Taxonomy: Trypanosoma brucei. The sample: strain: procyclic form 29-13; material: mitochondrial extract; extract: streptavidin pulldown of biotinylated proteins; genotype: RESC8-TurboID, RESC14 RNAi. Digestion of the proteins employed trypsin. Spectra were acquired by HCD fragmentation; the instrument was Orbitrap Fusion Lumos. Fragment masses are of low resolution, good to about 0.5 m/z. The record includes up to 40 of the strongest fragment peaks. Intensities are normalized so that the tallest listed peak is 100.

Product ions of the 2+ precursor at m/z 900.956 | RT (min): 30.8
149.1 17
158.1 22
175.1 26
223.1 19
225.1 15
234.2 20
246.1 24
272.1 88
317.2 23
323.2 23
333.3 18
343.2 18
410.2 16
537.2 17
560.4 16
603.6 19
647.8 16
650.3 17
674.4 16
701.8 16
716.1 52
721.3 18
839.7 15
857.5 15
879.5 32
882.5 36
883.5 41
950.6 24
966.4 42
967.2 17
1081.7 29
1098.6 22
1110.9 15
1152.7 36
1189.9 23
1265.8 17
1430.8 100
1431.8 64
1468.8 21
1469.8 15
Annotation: 1430.8 = y13, 272.1 = b3, 1431.8 = y13 M+1, 716.1 = y13^2, 1468.8 = b14, 234.2 = y2, 333.3 = y3, 343.2 = a4, 537.2 = b6-18, 674.4 = y6, 560.4 = y5-17, 1469.8 = b14 M+1, 857.5 = y16^2
ID: SALVPSASREEPEDVSK, 90%
PTMs: none
Chemical formula: C75H125N21O30
Calculated monoisotopic mass: 1799.8901 Da
Backbone bonds with an ion: 6 of 16
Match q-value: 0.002
Species: Trypanosoma brucei
Neutral mass: 1799.897 Da